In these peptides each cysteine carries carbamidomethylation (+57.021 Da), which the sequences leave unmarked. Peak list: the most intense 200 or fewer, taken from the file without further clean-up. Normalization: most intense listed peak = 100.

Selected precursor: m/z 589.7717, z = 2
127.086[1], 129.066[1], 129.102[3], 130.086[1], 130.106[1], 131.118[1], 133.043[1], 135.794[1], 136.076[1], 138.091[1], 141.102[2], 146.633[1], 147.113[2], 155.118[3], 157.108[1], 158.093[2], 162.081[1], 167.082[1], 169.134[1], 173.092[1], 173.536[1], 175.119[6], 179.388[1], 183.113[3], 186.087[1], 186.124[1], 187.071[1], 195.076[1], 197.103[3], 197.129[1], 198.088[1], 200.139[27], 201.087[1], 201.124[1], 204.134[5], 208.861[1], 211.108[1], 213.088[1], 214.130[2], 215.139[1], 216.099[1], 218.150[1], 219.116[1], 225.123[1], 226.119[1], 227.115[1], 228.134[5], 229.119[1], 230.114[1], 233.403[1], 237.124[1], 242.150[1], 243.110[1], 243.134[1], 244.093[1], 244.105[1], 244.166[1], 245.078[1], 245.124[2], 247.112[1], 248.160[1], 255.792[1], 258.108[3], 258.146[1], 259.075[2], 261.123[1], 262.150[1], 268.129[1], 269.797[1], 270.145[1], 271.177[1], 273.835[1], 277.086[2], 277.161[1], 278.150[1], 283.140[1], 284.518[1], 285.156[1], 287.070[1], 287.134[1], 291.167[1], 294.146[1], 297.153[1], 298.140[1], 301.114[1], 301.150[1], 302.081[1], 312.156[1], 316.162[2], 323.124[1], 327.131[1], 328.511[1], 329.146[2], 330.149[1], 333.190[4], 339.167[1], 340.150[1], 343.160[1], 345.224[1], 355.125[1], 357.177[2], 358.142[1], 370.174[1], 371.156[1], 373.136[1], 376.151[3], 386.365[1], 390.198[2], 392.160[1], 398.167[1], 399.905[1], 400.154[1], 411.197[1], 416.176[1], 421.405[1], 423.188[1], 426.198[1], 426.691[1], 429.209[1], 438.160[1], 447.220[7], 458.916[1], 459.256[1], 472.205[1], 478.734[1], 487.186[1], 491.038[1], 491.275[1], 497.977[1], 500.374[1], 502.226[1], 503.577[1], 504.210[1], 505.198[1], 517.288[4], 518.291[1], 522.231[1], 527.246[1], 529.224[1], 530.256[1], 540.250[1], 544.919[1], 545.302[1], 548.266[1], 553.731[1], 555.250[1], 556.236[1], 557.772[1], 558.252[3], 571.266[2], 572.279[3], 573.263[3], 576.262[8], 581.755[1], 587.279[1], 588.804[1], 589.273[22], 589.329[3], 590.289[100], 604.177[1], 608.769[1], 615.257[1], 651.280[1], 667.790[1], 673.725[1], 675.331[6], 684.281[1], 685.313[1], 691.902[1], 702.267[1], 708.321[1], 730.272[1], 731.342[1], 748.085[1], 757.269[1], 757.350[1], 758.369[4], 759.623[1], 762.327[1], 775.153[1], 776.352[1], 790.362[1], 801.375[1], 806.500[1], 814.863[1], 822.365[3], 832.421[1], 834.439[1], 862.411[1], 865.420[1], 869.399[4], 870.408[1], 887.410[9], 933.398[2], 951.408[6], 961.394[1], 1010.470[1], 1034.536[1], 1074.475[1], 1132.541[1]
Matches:
1) NIEM[Oxidation]VEGGEGK - 0.99
Modifications: oxidation on M4
Monoisotopic mass: 1177.5285 Da
Intensity explained: 34%
Taxon: Homo sapiens
Neutral mass: 1177.529 Da
Annotated peaks:
- 147.11: y1
- 204.13: y2
- 390.20: y4
- 447.22: y5
- 576.26: y6
- 675.33: y7
- 822.37: y8
- 951.41: y9
- 228.13: b2
- 357.18: b3
- 504.21: b4
- 129.10: y1-H2O
- 130.09: y1-NH3
- 186.12: y2-H2O
- 429.21: y5-H2O
- 558.25: y6-H2O
- 758.37: y8-CH4SO
- 887.41: y9-CH4SO
- 933.40: y9-H2O
- 211.11: b2-NH3
- 339.17: b3-H2O
- 340.15: b3-NH3
- 487.19: b4-NH3
- 200.14: a2
- 557.77: precursor-CH4SO++
- 187.07: EG internal
- 201.12: VE-CO internal
- 215.14: IE-CO internal
- 219.12: M[Oxidation]V-CO internal
- 225.12: IE-H2O internal
- 229.12: VE internal
- 243.13: IE internal
- 244.09: EGG internal
- 247.11: M[Oxidation]V internal
- 259.08: EM[Oxidation]-H2O internal
- 277.09: EM[Oxidation] internal
- 301.11: GGEG internal
- 343.16: VEGG internal
- 358.14: EM[Oxidation]V-H2O internal
- 373.14: EGGE internal
- 376.15: EM[Oxidation]V internal
- 505.20: EM[Oxidation]VE internal
- 130.11: y1-H2O isotope

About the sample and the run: Derived from Homo sapiens. The sample: clinical group: histologically normal; time: fetal; material: liver; extract: basic reversed-phase peptide fractionation; method: basic reversed-phase fractionation, LTQ Orbitrap Elite; fraction: 03. Proteins were digested with trypsin. The method of fragmentation was HCD.